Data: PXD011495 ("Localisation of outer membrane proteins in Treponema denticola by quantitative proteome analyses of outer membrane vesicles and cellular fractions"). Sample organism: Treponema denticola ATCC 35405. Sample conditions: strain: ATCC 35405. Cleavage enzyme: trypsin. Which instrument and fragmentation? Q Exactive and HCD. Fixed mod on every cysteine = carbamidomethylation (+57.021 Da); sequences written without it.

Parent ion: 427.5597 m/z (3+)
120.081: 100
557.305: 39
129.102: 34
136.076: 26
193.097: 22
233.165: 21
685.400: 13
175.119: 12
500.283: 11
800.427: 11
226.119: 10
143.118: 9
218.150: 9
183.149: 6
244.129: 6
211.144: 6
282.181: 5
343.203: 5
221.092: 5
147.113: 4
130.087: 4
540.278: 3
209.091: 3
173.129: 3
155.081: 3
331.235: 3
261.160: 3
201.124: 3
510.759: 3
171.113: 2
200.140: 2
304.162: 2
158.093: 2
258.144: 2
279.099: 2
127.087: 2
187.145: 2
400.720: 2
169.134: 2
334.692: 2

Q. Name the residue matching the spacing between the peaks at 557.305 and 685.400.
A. The two peaks differ by 128.095; this matches lysine (K), residue mass 128.095.

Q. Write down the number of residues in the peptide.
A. 11 amino acid residues.

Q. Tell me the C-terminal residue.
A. Residue: arginine (R).

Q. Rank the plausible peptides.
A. FLGYDKGPVER
Confidence in the match: confident
Alternative assignments: none

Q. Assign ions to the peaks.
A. 120.081: imm F, 127.087: internal GP-CO, 136.076: imm Y, 143.118: internal LG-CO, 155.081: internal GP, 158.093: y1-NH3, 171.113: internal LG, 175.119: y1, 193.097: internal GY-CO, 221.092: internal GY, 233.165: a2, 244.129: internal DK, 261.160: b2, 279.099: internal YD, 304.162: y2, 334.692: y6-NH3²⁺, 343.203: y6²⁺, 400.720: y7²⁺, 500.283: y4, 510.759: y9²⁺, 540.278: y5-NH3, 557.305: y5, 685.400: y6, 800.427: y7

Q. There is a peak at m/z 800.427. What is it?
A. For m/z 800.427, the assignment is y7: the last 7 residues (DKGPVER), charge 1+.

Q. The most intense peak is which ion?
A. What appears at m/z 120.081 is imm F, namely the immonium ion of phenylalanine.

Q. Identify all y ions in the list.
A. y1, y2, y4, y5, y6, y7 and y9.

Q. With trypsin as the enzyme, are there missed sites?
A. Yes, 1; the enzyme did not cut after K6.